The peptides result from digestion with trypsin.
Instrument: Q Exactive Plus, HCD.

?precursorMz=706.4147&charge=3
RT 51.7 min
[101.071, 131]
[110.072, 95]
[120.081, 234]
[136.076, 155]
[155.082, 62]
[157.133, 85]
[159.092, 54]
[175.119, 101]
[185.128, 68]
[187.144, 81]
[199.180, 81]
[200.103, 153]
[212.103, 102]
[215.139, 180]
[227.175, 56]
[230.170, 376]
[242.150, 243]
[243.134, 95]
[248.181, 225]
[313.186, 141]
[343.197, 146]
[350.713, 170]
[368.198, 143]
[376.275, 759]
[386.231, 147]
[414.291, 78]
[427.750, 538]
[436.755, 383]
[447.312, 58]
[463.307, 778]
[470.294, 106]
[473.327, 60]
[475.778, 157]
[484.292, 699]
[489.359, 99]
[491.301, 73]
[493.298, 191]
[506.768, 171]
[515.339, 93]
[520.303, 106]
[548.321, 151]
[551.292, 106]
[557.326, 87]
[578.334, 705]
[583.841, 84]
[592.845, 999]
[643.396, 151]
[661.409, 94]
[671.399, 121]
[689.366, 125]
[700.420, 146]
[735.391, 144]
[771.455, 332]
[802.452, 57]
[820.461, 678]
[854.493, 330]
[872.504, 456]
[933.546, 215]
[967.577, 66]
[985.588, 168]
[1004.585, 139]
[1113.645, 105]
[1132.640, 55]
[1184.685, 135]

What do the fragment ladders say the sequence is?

Since the precursor at m/z 706.4147 has charge 3+, its neutral mass is 2116.222 Da.

y ions read from the C-terminal end; the starting point is water plus a proton (19.018):
y1 376.275: +357.257 = K(+229.16)
y2 463.307: +87.032 = S
y3 578.334: +115.027 = D
y5 820.461: +242.127 = a gap (could be E + L/I, in either order)
y6 933.546: +113.085 = L/I
y7 1004.585: +71.039 = A
y8 1132.640: +128.055 = Q
Final y -> MH+: 984.59 = a stretch of undetermined residues

b ladder, starting at 1.007 for a proton, read from the N-terminus:
b2 414.291: +413.284 = a gap (could be A + L/I, after taking off the terminal +229.16, in either order)
b3 515.339: +101.048 = T
b4 643.396: +128.057 = Q
b5 700.420: +57.024 = G
b6 771.455: +71.035 = A
b7 872.504: +101.049 = T
b8 985.588: +113.084 = L/I
b9 1113.645: +128.057 = Q
b10 1184.685: +71.040 = A

Putting the steps together: <413.284>TQGATLQAL<242.127>DSK(+229.16). This is not a full sequence. Leu and Ile weigh the same, so both are written L.

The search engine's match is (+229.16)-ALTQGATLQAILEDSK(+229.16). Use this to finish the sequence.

(+229.16)-AL weighs 413.284, for the gap of 413.284.
LE weighs 242.127, for the gap of 242.127.
Calculated mass 2116.215 Da; observed 2116.222 Da.

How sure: very high
Fragment matches:
Q immonium: 101.071
internal AI-CO: 157.133
internal AI: 185.128
internal LT-CO: 187.144
internal IL-CO: 199.180
internal QA: 200.103
internal LT: 215.139
internal IL: 227.175
cleaved tag: 230.170
internal LQ: 242.150
internal LE: 243.134
internal LQA: 313.186
internal LTQ: 343.197
y1: 376.275
b2: 414.291
y2: 463.307
b3: 515.339
y3: 578.334
b4: 643.396
y4-H2O: 689.366
b5: 700.420
b6: 771.455
y5-H2O: 802.452
y5: 820.461
b7-H2O: 854.493
b7: 872.504
y6: 933.546
b8-H2O: 967.577
b8: 985.588
y7: 1004.585
b9: 1113.645
y8: 1132.640
b10: 1184.685